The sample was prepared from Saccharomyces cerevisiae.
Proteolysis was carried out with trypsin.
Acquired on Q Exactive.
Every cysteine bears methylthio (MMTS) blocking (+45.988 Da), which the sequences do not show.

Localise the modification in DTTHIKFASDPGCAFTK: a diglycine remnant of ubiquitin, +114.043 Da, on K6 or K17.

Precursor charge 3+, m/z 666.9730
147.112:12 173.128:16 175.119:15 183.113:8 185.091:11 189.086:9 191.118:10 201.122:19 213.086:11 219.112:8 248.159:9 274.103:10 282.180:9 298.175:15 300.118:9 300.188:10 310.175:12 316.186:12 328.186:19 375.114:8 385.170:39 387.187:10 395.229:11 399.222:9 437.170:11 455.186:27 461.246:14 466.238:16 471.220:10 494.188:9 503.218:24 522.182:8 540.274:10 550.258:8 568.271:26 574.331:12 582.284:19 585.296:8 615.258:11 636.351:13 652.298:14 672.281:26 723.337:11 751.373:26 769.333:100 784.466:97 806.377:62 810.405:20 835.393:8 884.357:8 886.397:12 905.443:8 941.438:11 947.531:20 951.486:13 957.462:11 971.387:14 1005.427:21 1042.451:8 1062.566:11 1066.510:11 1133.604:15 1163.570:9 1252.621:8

Modification at K6 explains y7 2+ at 385.170, y6 at 672.281 and y7 at 769.333; modification at K17 does not. The residue carrying it is K6: DTTHIK[GG]FASDPGCAFTK.

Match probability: 90%
Peak identities: 147.112 y1; 189.086 a2; 248.159 y2; 274.103 int(ASD); 300.118 b3-H2O; 375.114 int(PGCA); 385.170 y7 2+; 395.229 y3; 455.186 b4; 461.246 int(K[GG]FA); 522.182 int(PGCAF); 540.274 a5; 550.258 b5-H2O; 568.271 b5; 574.331 int(IK[GG]FA); 615.258 y5; 672.281 y6; 769.333 y7; 810.405 b6; 884.357 y8; 971.387 y9